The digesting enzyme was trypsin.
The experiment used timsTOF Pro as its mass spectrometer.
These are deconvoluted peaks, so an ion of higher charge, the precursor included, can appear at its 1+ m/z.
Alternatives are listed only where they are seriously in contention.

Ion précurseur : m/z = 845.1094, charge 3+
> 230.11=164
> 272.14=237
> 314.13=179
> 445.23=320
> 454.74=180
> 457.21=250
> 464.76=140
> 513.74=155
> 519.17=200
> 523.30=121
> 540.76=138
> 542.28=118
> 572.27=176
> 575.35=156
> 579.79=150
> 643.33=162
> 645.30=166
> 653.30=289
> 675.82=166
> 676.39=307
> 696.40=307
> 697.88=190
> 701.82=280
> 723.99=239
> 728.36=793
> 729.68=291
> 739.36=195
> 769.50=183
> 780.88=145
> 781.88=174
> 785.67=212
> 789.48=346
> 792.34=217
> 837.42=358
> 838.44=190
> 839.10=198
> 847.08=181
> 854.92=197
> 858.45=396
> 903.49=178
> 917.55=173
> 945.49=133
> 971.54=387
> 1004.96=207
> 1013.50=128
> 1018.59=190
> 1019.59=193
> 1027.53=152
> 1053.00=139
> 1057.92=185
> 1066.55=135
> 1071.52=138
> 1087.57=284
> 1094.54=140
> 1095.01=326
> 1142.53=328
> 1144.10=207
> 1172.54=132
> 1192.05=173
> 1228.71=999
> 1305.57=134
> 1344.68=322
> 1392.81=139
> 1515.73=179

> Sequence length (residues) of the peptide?
The peptide is 22 residues long.

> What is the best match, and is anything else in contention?
HHGIPWPSTEYPITQLTSSIIR
Est. probability: 99%

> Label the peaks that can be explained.
  314.13 b3-H2O
  445.23 b4
  542.28 b5
  575.35 y5
  653.30 b11++
  676.39 y6
  696.40 y12++
  701.82 b12++
  728.36 b6
  789.48 y7
  839.10 prec-H2O+++
  903.49 y16++
  917.55 y8
  1013.50 b9
  1018.59 y9
  1142.53 b10
  1228.71 y11
  1515.73 b13

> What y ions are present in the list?
y5, y6, y7, y8, y9, y11, y12 and y16.